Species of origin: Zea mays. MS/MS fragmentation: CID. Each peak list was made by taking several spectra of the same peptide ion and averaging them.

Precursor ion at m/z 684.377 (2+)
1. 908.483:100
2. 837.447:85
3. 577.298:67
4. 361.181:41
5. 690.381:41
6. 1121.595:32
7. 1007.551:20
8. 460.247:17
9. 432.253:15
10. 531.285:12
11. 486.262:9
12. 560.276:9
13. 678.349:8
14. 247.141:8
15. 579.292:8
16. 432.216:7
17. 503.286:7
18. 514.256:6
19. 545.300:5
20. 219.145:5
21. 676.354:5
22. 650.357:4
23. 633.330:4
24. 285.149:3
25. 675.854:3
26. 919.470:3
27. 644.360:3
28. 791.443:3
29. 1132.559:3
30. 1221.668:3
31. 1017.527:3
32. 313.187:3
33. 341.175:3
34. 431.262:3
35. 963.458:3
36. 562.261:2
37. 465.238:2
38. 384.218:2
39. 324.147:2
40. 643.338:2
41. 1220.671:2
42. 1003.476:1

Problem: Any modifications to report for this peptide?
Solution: Nope.

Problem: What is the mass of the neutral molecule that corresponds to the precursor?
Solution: From (m/z − 1.00728) × 2 we get 1366.739 Da.

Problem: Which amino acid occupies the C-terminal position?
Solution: Arginine [R].

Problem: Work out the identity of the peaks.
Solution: 577.298 = y5; 690.381 = y6; 837.447 = y7; 908.483 = y8; 1007.551 = y9; 1121.595 = y10; 247.141 = b2; 361.181 = b3; 460.247 = b4; 531.285 = b5; 678.349 = b6; 560.276 = y5-NH3; 514.256 = b5-NH3; 219.145 = a2; 432.253 = a4; 503.286 = a5; 650.357 = a6; 675.854 = precursor-NH3++; 285.149 = NVA internal; 313.187 = VNV internal; 384.218 = VNVA internal; 431.262 = VAFL internal; 432.216 = NVAF internal; 676.354 = precursor-NH3++ 13C

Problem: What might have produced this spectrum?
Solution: FVNVAFLPTFGR (99%)